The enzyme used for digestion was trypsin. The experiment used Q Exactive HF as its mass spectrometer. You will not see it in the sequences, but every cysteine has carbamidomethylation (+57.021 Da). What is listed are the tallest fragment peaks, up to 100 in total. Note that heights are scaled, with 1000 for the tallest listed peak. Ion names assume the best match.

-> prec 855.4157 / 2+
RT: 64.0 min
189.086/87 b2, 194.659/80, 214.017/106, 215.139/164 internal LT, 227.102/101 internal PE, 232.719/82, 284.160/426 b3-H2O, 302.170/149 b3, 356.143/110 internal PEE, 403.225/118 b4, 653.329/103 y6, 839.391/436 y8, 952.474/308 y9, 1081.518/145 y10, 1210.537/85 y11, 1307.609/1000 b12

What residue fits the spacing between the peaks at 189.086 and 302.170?
The peaks are 113.084 apart, matching leucine or isoleucine (L/I) with residue mass 113.084.

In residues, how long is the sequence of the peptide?
Length: 16 residues.

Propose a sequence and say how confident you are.
TSLTPEEIGEYSGQAK
Confidence: 0.99